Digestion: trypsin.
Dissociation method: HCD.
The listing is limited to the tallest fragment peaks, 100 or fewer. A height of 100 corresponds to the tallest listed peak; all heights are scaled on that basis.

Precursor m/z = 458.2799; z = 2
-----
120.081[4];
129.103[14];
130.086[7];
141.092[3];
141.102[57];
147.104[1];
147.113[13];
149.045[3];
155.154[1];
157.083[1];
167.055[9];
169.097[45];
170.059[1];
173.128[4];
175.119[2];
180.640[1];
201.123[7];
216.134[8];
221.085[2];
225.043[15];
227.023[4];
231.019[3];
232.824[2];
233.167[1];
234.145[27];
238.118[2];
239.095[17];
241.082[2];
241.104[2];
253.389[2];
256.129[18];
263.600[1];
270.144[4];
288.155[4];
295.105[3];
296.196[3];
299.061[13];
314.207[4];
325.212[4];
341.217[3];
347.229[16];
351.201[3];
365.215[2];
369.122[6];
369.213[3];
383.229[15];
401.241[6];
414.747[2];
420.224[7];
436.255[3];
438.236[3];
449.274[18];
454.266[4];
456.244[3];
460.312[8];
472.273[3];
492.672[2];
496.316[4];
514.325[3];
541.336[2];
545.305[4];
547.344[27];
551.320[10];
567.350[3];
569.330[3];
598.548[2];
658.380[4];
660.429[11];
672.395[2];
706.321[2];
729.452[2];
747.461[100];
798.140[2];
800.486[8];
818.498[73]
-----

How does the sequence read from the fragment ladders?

Given a precursor m/z of 458.2799 and a charge of 2+, the neutral mass equals 914.545 Da.

y ions: C-terminus first, starting mass water plus a proton (19.018):
y1 147.113: +128.095 = K
y2 234.145: +87.032 = S
y3 347.229: +113.084 = L/I
y4 460.312: +113.083 = L/I
y5 547.344: +87.032 = S
y6 660.429: +113.085 = L/I
y7 747.461: +87.032 = S
y8 818.498: +71.037 = A
Last y -> MH+ (whole peptide): 97.05 = P

Starting from a proton (1.007), the b series reads from the N-terminus:
b2 169.097: +168.090 = possibly A + P
b3 256.129: +87.032 = S
b4 369.213: +113.084 = L/I
b5 456.244: +87.031 = S
b6 569.330: +113.086 = L/I
MH+ less water exceeds the last b ion by 328.21, corresponding to a gap of unknown composition

Peptide matched to the spectrum: PASLSLLSK, computed mass 914.544 Da. The mass differences alone cannot distinguish L from I.

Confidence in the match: very strong, 99%
Fragment matches: 747.46 [y7]; 818.50 [y8]; 141.10 [a2]; 169.10 [b2]; 547.34 [y5]; 234.15 [y2]; 256.13 [b3]; 449.27 [prec-H2O²⁺]; 347.23 [y3]; 129.10 [y1-H2O]; 147.11 [y1]; 660.43 [y6]; 551.32 [b6-H2O]; 800.49 [y8-H2O]; 216.13 [y2-H2O]; 460.31 [y4]; 130.09 [y1-NH3]; 201.12 [int(SL)]; 401.24 [y8-NH3²⁺]; 270.14 [int(SLS-H2O)]; 314.21 [int(LSL)]; 288.16 [int(SLS)]; 173.13 [int(SL-CO)]; 569.33 [b6]; 369.21 [b4]; 296.20 [int(LSL-H2O)]; 351.20 [b4-H2O]; 438.24 [b5-H2O]; 456.24 [b5]; 341.22 [a4]; 729.45 [y7-H2O]; 541.34 [a6]; 238.12 [b3-H2O]